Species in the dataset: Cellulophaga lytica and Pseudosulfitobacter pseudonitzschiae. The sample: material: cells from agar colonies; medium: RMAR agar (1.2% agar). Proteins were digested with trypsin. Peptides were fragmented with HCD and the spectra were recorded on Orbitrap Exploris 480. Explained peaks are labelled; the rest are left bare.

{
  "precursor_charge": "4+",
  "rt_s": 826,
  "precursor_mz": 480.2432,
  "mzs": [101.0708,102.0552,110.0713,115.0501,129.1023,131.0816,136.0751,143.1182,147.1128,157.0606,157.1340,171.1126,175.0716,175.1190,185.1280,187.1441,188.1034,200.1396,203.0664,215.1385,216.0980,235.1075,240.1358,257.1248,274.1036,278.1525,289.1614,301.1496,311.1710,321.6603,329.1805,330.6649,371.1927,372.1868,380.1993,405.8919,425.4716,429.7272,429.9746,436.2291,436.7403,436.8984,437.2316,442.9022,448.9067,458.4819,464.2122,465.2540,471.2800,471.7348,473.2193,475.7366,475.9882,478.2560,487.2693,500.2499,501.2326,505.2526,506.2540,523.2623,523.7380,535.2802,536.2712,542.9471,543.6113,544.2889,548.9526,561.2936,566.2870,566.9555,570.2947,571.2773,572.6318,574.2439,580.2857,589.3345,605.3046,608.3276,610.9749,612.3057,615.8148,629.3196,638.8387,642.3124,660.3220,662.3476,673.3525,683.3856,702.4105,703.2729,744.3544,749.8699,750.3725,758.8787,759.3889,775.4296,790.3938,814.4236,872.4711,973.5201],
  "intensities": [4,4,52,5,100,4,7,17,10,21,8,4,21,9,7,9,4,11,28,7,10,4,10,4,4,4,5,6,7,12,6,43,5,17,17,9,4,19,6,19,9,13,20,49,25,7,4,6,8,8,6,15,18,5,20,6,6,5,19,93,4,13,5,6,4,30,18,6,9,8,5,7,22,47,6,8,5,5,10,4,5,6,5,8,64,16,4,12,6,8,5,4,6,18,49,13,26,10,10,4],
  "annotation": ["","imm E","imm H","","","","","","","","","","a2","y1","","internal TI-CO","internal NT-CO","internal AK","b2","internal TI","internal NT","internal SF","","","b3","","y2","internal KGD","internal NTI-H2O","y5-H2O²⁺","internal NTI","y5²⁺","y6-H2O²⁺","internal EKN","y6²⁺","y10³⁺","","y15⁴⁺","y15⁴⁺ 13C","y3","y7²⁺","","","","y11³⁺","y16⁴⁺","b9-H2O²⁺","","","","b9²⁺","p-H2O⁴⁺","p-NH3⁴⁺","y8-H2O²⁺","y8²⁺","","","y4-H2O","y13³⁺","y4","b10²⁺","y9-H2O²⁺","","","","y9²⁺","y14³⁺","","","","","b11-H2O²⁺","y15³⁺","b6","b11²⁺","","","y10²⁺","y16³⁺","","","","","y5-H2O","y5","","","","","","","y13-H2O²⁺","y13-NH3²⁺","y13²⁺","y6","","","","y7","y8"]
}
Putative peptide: SDAKGDEKNTIVHSFNR - 99%
Molecular formula: C80H128N26O29
Protein's organism: Cellulophaga lytica
Neutral mass: 1916.944 Da